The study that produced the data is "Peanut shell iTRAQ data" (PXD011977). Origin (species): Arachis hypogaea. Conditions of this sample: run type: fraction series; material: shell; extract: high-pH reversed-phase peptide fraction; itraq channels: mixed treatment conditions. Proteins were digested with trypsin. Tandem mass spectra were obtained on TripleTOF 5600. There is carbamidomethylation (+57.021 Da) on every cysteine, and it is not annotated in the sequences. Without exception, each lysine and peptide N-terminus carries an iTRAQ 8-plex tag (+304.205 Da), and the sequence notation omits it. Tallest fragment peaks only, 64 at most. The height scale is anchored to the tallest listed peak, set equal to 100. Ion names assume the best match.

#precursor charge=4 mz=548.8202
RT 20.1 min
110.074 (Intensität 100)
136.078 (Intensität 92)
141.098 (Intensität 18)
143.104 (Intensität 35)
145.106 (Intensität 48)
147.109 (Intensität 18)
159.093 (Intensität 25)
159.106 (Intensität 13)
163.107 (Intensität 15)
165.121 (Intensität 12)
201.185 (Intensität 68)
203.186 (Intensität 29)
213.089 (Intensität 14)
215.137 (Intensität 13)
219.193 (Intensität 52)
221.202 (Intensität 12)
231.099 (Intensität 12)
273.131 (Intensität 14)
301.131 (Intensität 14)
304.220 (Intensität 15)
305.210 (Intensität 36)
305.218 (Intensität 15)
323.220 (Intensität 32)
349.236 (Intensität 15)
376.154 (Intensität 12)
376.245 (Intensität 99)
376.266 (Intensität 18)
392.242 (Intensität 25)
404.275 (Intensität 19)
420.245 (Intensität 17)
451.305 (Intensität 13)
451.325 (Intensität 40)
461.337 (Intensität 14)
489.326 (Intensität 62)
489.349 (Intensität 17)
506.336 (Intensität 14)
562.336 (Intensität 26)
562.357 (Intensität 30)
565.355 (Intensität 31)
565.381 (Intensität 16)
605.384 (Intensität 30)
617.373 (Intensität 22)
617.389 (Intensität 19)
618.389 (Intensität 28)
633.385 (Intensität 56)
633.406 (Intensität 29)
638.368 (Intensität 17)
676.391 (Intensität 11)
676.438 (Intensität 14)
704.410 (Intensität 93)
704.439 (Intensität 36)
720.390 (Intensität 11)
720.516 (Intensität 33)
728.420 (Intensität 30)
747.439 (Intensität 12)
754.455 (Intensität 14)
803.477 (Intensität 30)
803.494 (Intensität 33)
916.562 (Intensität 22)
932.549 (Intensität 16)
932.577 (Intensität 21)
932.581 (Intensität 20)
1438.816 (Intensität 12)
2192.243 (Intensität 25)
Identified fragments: {"y3": 720.516, "y5": 932.581, "y7^3": 392.242, "y9": 1438.816, "b1": 376.245, "b2": 489.326, "b3": 617.389, "b4": 754.455, "a2": 461.337, "Imm-H": 110.074, "Imm-Y": 136.078, "cleaved tag": 305.210}
Sequences that fit:
1) ALQHYTELPDIKR [confident, 99%]
Modified residues: only the fixed ones
Elemental formula: C85[13C]14H162N26[15N]2O27
Calculated mass: 2191.2575 Da
Cleavages seen: 7 of 12
Order not shown by the fragments: Y5-T6, E7-L8, P9-D10, I11-R13